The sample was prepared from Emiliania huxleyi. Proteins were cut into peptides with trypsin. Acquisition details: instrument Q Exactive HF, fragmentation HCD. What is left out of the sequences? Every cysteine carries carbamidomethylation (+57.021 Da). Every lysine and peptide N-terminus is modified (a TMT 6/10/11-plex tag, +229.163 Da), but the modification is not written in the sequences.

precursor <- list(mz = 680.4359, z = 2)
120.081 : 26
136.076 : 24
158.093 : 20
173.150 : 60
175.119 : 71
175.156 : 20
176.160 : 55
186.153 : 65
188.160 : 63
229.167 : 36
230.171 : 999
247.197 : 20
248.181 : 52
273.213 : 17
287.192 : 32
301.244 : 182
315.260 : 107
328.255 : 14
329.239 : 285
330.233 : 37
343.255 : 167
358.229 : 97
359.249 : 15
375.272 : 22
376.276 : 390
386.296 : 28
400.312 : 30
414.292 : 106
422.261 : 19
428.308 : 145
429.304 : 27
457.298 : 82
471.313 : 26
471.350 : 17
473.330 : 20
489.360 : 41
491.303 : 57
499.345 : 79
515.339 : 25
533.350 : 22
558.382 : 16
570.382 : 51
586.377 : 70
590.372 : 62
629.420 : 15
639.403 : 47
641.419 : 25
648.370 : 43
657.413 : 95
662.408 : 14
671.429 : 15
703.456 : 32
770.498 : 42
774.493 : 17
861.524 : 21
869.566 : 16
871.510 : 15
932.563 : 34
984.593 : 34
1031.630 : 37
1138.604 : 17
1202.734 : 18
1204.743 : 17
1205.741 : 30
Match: VVASAIVDK
Conf.: 0.99
Mods: only the fixed ones
Calculated mass: 1358.8539 Da
Precursor error: +2.5 ppm
Share of listed intensity explained: 63%
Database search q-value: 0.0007
From protein: AAA+ ATPase domain-containing protein (EMIHUDRAFT_438899, R1DAC4)
Species: Emiliania huxleyi
Precursor neutral mass: 1358.857 Da
Order not fixed by the main ion series: none
Matched peaks: y1 = 376.276, y2 = 491.303, y3 = 590.372, y4 = 703.456, y5 = 774.493, y6 = 861.524, y7 = 932.563, y8 = 1031.630, b1 = 329.239, b2 = 428.308, b3 = 499.345, b4 = 586.377, b5 = 657.413, b6 = 770.498, b7 = 869.566, b8 = 984.593, y1-17 = 359.249, y6-18^2+ = 422.261, b5-18 = 639.403, a1 = 301.244, a2 = 400.312, a3 = 471.350, a4 = 558.382, a5 = 629.420, precursor-18^2+ = 671.429, intact tag = 230.171